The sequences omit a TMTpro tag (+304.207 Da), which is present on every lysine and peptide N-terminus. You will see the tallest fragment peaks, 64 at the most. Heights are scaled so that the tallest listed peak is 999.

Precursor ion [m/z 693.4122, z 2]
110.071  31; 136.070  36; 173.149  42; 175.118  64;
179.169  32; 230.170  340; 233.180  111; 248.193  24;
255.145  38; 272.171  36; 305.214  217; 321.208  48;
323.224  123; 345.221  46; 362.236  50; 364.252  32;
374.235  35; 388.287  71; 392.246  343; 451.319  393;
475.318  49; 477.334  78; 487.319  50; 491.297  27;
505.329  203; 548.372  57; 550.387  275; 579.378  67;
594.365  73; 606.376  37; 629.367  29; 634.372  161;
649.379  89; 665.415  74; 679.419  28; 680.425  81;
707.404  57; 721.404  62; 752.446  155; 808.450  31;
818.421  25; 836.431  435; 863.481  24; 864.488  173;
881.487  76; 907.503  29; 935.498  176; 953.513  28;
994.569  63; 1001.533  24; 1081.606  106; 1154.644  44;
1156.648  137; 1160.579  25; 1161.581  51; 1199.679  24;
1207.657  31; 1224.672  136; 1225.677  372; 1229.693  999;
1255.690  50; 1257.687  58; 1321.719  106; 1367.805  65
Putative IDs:
* SLESDVK, probability 0.99
Modified residues: only the fixed ones; Monoisotopic mass: 1384.8059 Da; Precursor error: +2.9 ppm; Share of listed intensity explained: 41%; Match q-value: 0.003; Taxon: Mus musculus
Peak assignments:
110.071  31 [none]; 136.070  36 [none]; 173.149  42 [none]; 175.118  64 [none];
179.169  32 [none]; 230.170  340 [none]; 233.180  111 [none]; 248.193  24 [none];
255.145  38 [none]; 272.171  36 [none]; 305.214  217 [tag ion]; 321.208  48 [none];
323.224  123 [none]; 345.221  46 [none]; 362.236  50 [none]; 364.252  32 [a1];
374.235  35 [none]; 388.287  71 [none]; 392.246  343 [b1]; 451.319  393 [y1];
475.318  49 [none]; 477.334  78 [a2]; 487.319  50 [b2-H2O]; 491.297  27 [none];
505.329  203 [b2]; 548.372  57 [none]; 550.387  275 [y2]; 579.378  67 [none];
594.365  73 [none]; 606.376  37 [a3]; 629.367  29 [none]; 634.372  161 [b3];
649.379  89 [none]; 665.415  74 [y3]; 679.419  28 [none]; 680.425  81 [none];
707.404  57 [none]; 721.404  62 [b4]; 752.446  155 [y4]; 808.450  31 [none];
818.421  25 [b5-H2O]; 836.431  435 [b5]; 863.481  24 [y5-H2O]; 864.488  173 [none];
881.487  76 [y5]; 907.503  29 [a6]; 935.498  176 [b6]; 953.513  28 [none];
994.569  63 [y6]; 1001.533  24 [none]; 1081.606  106 [none]; 1154.644  44 [none];
1156.648  137 [none]; 1160.579  25 [none]; 1161.581  51 [none]; 1199.679  24 [none];
1207.657  31 [none]; 1224.672  136 [none]; 1225.677  372 [none]; 1229.693  999 [none];
1255.690  50 [none]; 1257.687  58 [none]; 1321.719  106 [none]; 1367.805  65 [none]

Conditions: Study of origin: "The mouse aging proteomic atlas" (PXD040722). The sample was obtained from Mus musculus. Conditions of this sample: strain: C57BL/6J; genotype: wild type; mixed in run: ages 6, 15, 24 and 30 months. Proteolysis: trypsin. Recorded on Orbitrap Fusion Lumos.